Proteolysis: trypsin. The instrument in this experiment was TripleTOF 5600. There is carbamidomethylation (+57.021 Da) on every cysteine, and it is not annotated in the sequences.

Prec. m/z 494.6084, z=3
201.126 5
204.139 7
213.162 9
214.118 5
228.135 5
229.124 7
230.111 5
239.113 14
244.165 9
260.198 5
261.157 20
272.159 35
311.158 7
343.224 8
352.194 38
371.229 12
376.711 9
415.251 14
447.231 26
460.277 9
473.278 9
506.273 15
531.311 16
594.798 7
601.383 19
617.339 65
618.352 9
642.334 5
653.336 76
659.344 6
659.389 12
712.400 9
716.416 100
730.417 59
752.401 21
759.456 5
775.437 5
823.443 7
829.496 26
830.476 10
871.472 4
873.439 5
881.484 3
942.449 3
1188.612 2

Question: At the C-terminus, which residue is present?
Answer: That is lysine (K).

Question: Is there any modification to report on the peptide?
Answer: No modifications to list.

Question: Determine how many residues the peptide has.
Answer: Peptide length = 14 residues.

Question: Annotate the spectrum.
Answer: 653.336 = b6; 730.417 = y7; 352.194 = b3; 752.401 = b7; 531.311 = y5; 506.273 = b5; 415.251 = y8 2+; 239.113 = b2; 371.229 = y3-H2O; 376.711 = b7 2+; 460.277 = y4; 712.400 = y7-H2O; 823.443 = b8; 659.344 = b13-H2O 2+; 642.334 = y6-NH3; 260.198 = y2

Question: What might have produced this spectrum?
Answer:
* THLPGFVAQAAELK (secure)

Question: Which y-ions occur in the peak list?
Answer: y2, y4, y5, y7 and y8.